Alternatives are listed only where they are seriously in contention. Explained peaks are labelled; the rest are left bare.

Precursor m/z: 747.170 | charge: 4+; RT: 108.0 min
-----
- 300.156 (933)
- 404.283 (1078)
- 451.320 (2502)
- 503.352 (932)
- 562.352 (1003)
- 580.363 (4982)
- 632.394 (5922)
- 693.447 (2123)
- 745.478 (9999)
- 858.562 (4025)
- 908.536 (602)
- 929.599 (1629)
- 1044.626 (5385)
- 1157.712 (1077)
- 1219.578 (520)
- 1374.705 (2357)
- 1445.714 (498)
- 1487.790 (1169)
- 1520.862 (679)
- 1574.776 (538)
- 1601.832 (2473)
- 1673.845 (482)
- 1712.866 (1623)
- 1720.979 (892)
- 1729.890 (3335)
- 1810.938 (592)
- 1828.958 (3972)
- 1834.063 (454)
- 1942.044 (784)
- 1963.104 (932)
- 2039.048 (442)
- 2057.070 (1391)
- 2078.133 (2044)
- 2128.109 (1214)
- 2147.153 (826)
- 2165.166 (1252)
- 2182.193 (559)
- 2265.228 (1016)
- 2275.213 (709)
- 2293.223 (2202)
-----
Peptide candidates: no reliable match
Measured neutral mass: 2984.651 Da

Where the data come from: The sample was obtained from Rattus norvegicus. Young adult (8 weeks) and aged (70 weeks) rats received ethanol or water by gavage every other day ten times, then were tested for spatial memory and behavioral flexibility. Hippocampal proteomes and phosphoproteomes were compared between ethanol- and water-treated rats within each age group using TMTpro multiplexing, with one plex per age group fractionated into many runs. Protein cleavage by trypsin. For these measurements the instrument was Q Exactive HF.